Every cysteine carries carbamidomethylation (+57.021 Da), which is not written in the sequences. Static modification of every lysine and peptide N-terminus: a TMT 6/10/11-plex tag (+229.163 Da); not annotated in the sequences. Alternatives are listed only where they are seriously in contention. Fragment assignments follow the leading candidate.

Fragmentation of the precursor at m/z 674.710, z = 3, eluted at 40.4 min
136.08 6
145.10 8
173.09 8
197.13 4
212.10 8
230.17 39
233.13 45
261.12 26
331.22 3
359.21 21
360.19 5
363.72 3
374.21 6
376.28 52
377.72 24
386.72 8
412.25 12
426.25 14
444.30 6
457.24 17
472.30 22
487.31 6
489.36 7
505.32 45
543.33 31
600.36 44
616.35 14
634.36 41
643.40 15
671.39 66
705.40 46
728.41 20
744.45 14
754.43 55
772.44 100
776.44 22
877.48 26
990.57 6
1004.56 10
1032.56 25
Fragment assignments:
b6: 772.44
b5: 671.39
b6-H2O: 754.43
y1: 376.28
y4: 705.40
internal PY-CO: 233.13
y2: 505.32
b4: 600.36
y3: 634.36
whole tag: 230.17
b3: 543.33
internal PY: 261.12
y6: 877.48
b8: 1032.56
b2: 472.30
y5: 776.44
b1: 359.21
a5: 643.40
y3-H2O: 616.35
a6: 744.45
a8: 1004.56
internal AT: 173.09
internal AT-CO: 145.10
a2: 444.30
y2-H2O: 487.31
y7: 990.57
imm(Y): 136.08
internal PYI: 374.21
a1: 331.22
Suggested sequence: EIAGATPYITAAEEK (prob. 99%)
PTMs: only the fixed ones | Formula: C85[13C]8H150N18[15N]2O29 | Calculated monoisotopic mass: 2021.1087 Da | Share of listed intensity explained: 87% | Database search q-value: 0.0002 | Organism: Rattus norvegicus | Measured neutral mass: 2021.108 Da

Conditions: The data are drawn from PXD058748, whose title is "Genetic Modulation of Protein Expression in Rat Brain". This sample is of Rattus norvegicus origin. Experimental condition: material: whole brain. The digestion used trypsin. MS/MS on Orbitrap Fusion, fragmentation by HCD.